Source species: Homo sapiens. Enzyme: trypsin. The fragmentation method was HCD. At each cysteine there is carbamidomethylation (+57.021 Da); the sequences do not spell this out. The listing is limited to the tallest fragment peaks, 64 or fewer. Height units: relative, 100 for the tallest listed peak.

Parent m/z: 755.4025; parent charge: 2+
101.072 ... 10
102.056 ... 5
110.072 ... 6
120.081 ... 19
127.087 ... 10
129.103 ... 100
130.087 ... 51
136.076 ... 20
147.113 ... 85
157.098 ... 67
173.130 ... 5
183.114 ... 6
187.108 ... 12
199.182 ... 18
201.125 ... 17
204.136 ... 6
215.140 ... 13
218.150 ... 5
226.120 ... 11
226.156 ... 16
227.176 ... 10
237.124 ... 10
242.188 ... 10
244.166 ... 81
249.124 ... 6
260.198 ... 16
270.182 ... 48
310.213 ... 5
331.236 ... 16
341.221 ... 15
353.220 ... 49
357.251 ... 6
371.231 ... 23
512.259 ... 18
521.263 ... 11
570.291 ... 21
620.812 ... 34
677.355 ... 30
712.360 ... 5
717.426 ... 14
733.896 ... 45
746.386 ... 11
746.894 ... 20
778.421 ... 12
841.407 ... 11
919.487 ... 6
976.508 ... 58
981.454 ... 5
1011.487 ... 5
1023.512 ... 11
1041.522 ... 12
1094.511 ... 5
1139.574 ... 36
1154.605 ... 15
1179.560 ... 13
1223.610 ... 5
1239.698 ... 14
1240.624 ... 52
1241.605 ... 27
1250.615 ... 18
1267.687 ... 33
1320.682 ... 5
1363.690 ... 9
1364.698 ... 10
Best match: [Carbamyl]-LITYGSDRTEALK
Posterior probability: 0.99
Calculated monoisotopic mass: 1508.7835 Da
Precursor error: +4.6 ppm
Bonds covered: 9 of 12
Protein's organism: Homo sapiens
Order not shown by the fragments: S6-D7, R8-E10
Annotated peaks:
101.072 ... 10 "none"
102.056 ... 5 "immonium E"
110.072 ... 6 "none"
120.081 ... 19 "none"
127.087 ... 10 "none"
129.103 ... 100 "a1+"
130.087 ... 51 "y1-NH3+"
136.076 ... 20 "immonium Y"
147.113 ... 85 "y1+"
157.098 ... 67 "b1+"
173.130 ... 5 "none"
183.114 ... 6 "none"
187.108 ... 12 "none"
199.182 ... 18 "none"
201.125 ... 17 "none"
204.136 ... 6 "none"
215.140 ... 13 "internal-IT"
218.150 ... 5 "none"
226.120 ... 11 "none"
226.156 ... 16 "none"
227.176 ... 10 "none"
237.124 ... 10 "none"
242.188 ... 10 "a2+"
244.166 ... 81 "none"
249.124 ... 6 "none"
260.198 ... 16 "y2+"
270.182 ... 48 "b2+"
310.213 ... 5 "none"
331.236 ... 16 "y3+"
341.221 ... 15 "none"
353.220 ... 49 "b3-H2O+"
357.251 ... 6 "none"
371.231 ... 23 "b3+"
512.259 ... 18 "none"
521.263 ... 11 "none"
570.291 ... 21 "y10++"
620.812 ... 34 "y11++"
677.355 ... 30 "y12++"
712.360 ... 5 "none"
717.426 ... 14 "y6+"
733.896 ... 45 "none"
746.386 ... 11 "none"
746.894 ... 20 "precursor-NH3++"
778.421 ... 12 "none"
841.407 ... 11 "none"
919.487 ... 6 "y8+"
976.508 ... 58 "y9+"
981.454 ... 5 "none"
1011.487 ... 5 "none"
1023.512 ... 11 "none"
1041.522 ... 12 "none"
1094.511 ... 5 "none"
1139.574 ... 36 "y10+"
1154.605 ... 15 "none"
1179.560 ... 13 "b10+"
1223.610 ... 5 "none"
1239.698 ... 14 "none"
1240.624 ... 52 "y11+"
1241.605 ... 27 "none"
1250.615 ... 18 "b11+"
1267.687 ... 33 "none"
1320.682 ... 5 "none"
1363.690 ... 9 "b12+"
1364.698 ... 10 "b12+ iso1"